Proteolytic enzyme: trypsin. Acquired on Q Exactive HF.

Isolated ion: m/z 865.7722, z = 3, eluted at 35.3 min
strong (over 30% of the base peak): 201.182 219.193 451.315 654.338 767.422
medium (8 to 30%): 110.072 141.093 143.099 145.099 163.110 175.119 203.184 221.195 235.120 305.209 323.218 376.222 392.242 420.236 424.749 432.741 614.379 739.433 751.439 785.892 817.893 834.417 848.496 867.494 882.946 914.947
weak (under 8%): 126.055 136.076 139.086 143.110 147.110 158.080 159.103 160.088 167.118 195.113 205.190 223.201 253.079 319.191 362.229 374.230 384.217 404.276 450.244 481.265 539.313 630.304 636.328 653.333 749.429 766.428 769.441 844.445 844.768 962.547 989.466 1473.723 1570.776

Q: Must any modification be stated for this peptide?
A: Modified: yes (an iTRAQ 8-plex tag on the N-terminus, oxidation on M9 and an iTRAQ 8-plex tag on K17).

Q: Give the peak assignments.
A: {"451.315": "y1", "614.379": "y2", "751.439": "y3", "376.222": "y3^2+", "848.496": "y4", "424.749": "y4^2+", "962.547": "y5", "817.893": "y11^2+", "914.947": "y13^2+", "392.242": "b1", "539.313": "b2", "654.338": "b3", "767.422": "b4", "1473.723": "y10-64", "1570.776": "y11-64", "785.892": "y11-64^2+", "882.946": "y13-64^2+", "636.328": "b3-18", "739.433": "a4", "167.118": "int. PP-28", "195.113": "int. PP", "235.120": "int. PH", "110.072": "imm. H", "136.076": "imm. Y", "305.209": "intact tag"}

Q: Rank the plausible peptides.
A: [+304.2054]-SFDIPPPPM[+15.9949]DESNPHYK[+304.2054]
Assignment confidence: secure
Runners-up: none

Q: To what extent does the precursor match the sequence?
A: The mass error is +0.4 ppm, as the calculated m/z is 865.7718.

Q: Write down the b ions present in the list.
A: b1, b2, b3 and b4.

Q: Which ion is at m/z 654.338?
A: m/z 654.338 is identified as b3, representing the first 3 residues (SFD), charge 1+.

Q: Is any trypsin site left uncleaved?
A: Zero missed sites.